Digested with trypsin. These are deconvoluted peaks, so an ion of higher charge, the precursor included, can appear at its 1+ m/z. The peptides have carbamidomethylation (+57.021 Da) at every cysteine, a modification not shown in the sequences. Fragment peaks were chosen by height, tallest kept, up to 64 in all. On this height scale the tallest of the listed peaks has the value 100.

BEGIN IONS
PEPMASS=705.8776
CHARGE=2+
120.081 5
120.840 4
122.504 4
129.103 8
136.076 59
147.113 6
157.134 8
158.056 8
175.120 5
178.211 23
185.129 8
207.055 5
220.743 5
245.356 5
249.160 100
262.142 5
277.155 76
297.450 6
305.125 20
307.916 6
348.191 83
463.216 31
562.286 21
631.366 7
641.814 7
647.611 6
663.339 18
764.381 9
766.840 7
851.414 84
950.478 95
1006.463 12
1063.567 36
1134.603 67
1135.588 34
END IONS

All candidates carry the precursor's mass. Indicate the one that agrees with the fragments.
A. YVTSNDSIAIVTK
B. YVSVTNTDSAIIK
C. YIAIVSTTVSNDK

Final answer: C, YIAIVSTTVSNDK.

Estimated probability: 99%
Interpreted peaks: 147.113 -> y1, 262.142 -> y2, 463.216 -> y4, 562.286 -> y5, 663.339 -> y6, 764.381 -> y7, 851.414 -> y8, 950.478 -> y9, 1063.567 -> y10, 1134.603 -> y11, 277.155 -> b2, 348.191 -> b3, 129.103 -> y1-H2O, 249.160 -> a2, 157.134 -> int(IA-CO), 185.129 -> int(IA), 136.076 -> imm Y